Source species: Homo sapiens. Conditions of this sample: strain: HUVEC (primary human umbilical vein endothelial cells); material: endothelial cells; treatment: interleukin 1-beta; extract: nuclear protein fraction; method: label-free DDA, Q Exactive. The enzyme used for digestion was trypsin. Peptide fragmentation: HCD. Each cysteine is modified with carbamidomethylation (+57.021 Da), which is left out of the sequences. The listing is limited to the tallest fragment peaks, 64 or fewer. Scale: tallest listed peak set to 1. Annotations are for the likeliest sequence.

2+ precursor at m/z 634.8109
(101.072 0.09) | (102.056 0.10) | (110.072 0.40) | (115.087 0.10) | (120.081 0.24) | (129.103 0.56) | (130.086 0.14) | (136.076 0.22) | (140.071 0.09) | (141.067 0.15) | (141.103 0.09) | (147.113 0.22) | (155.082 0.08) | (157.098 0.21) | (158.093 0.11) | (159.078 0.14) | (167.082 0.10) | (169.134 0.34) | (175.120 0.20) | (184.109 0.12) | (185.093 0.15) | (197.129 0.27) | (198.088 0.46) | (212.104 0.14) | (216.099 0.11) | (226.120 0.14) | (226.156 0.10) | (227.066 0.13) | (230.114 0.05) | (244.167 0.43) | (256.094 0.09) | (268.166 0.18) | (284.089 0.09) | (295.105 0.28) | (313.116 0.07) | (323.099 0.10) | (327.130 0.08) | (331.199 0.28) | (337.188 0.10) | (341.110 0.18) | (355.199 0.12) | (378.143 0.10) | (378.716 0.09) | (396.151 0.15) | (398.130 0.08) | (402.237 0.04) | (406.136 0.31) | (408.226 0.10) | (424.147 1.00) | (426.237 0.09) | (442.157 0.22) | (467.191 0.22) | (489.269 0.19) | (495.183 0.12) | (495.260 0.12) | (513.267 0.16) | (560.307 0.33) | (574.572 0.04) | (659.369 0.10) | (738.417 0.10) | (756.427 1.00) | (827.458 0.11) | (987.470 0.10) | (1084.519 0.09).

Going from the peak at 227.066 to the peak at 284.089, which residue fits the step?
The difference is 57.023, which corresponds to glycine (G), residue mass 57.021.

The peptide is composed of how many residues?
The peptide has 14 residues.

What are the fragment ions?
ion	m/z
Q immonium	101.072
y(1)-H2O	129.103
y(1)-NH3	130.086
int. GT-H2O	141.067
y(1)	147.113
int. SP-CO	157.098
int. GT	159.078
int. SP-H2O	167.082
int. PV-CO	169.134
int. SP	185.093
int. PV	197.129
int. GGT-H2O	198.088
int. GTA-H2O	212.104
int. GGT	216.099
y(2)-H2O	226.156
b(2)	227.066
int. GTA	230.114
y(2)	244.167
a(3)	256.094
int. APV	268.166
b(3)	284.089
a(4)	313.116
b(4)-H2O	323.099
y(3)	331.199
b(4)	341.110
int. PVAS	355.199
y(8)^2+	378.716
y(4)	402.237
b(5)-H2O	424.147
int. PVASA	426.237
b(5)	442.157
y(5)	489.269
b(6)-H2O	495.183
y(12)-NH3^2+	513.267
y(6)	560.307
y(7)	659.369
y(8)-H2O	738.417
y(8)	756.427
y(9)	827.458

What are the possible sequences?
[-17.0265]-QDGGTAPVASASPK (very high)

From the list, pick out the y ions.
y1, y2, y3, y4, y5, y6, y7, y8 and y9.

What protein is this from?
RNA-binding protein 15 (RBM15, Q96T37), residues 770 to 783.

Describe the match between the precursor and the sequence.
Using the theoretical m/z of 634.8095, one obtains an error of +2.2 ppm.

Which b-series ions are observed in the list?
b2, b3, b4 and b5.